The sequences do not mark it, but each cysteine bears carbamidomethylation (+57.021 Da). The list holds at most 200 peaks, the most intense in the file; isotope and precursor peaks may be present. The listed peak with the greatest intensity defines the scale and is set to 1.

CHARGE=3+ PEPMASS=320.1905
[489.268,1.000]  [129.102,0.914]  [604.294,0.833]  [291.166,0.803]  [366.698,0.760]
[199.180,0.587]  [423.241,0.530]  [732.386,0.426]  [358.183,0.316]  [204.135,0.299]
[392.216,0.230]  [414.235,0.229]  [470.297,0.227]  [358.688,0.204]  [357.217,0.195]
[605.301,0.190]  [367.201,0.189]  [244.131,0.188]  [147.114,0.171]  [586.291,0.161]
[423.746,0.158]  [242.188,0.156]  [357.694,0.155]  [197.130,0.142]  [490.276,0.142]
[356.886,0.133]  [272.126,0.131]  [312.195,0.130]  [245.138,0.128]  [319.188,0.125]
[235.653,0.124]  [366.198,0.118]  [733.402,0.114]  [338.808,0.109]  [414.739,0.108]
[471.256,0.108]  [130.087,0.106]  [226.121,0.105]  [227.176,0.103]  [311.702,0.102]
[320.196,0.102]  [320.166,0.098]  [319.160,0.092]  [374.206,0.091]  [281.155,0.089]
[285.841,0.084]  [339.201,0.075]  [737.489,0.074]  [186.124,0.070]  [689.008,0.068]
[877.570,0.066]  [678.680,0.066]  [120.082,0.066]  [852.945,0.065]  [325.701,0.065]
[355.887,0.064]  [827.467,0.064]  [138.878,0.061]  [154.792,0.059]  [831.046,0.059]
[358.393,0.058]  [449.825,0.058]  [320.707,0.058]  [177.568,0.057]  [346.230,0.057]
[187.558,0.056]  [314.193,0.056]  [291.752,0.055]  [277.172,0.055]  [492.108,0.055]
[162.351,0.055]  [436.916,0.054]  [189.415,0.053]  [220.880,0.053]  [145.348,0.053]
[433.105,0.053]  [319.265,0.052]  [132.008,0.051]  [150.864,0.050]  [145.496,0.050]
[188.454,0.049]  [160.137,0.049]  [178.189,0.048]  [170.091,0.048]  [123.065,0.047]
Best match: LIKDPTSGK [high, 99%]
PTMs: none
Formula: C42H75N11O14
Explained intensity: 72%
Cleavages seen: 8 of 8
Taxon: Saccharomyces cerevisiae
Fragment assignments: 129.102 -> y1-H2O | 130.087 -> y1-NH3 | 147.114 -> y1 | 186.124 -> y2-H2O | 199.180 -> a2 | 204.135 -> y2 | 227.176 -> b2 | 235.653 -> b4++ | 242.188 -> int IK | 244.131 -> int KD | 245.138 -> y5++ | 291.166 -> y3 | 314.193 -> parent-H2O+++ | 325.701 -> b6-H2O++ | 357.694 -> y7-H2O++ | 358.183 -> y7-NH3++ | 358.688 -> y7-NH3++ isotope | 366.698 -> y7++ | 367.201 -> y7++ isotope | 374.206 -> y4-H2O | 392.216 -> y4 | 414.235 -> y8-H2O++ | 414.739 -> y8-H2O++ isotope | 423.241 -> y8++ | 423.746 -> y8++ isotope | 470.297 -> b4 | 471.256 -> y5-H2O | 489.268 -> y5 | 490.276 -> y5 isotope | 586.291 -> y6-H2O | 604.294 -> y6 | 605.301 -> y6 isotope | 732.386 -> y7 | 827.467 -> y8-H2O

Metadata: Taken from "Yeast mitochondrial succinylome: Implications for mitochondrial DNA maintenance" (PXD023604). The sample under study is from Saccharomyces cerevisiae. Experimental condition: material: mitochondria (mitoplasts); genotype: wild type; extract: anti-succinyllysine enrichment. Enzymatic digestion was performed using trypsin. Instrument used: LTQ Orbitrap Elite. Fragmentation used: HCD.